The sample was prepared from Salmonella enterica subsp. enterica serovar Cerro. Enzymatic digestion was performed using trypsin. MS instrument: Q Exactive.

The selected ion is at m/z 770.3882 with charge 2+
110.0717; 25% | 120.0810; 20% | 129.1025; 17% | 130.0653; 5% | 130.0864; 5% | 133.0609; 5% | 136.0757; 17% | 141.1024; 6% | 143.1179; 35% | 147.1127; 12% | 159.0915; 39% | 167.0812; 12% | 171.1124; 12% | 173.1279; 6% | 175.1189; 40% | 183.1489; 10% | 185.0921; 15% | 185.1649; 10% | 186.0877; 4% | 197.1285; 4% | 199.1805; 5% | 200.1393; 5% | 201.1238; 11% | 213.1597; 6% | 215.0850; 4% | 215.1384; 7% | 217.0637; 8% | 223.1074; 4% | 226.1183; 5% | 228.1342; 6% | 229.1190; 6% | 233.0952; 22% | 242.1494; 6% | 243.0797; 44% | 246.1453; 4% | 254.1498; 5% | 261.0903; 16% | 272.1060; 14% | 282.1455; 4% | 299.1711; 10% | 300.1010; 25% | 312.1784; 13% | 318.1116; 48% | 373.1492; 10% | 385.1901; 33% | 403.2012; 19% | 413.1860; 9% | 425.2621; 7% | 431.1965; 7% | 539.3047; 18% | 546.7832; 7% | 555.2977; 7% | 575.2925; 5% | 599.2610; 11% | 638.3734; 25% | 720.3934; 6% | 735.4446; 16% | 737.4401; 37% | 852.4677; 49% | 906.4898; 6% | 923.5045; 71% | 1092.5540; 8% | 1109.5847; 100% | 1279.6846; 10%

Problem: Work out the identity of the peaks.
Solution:
ion	m/z
imm(H)	110.0717
internal-GI-CO	143.1179
imm(W)	159.0915
internal-GI	171.1124
y1	175.1189
internal-NL-CO	200.1393
internal-NL	228.1342
a2	233.0952
b2-H2O	243.0797
b2	261.0903
b3-H2O	300.1010
y2	312.1784
b3	318.1116
internal-WAD	373.1492
a4	403.2012
b4-H2O	413.1860
y3	425.2621
b4	431.1965
y4	539.3047
y9-NH3++	546.7832
y9++	555.2977
b5-H2O	599.2610
y5	638.3734
y6	737.4401
y7	852.4677
y8	923.5045
y9-NH3	1092.5540
y9	1109.5847
y11	1279.6846

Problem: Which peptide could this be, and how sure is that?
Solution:
* EMGIWADVVNLHR, 0.99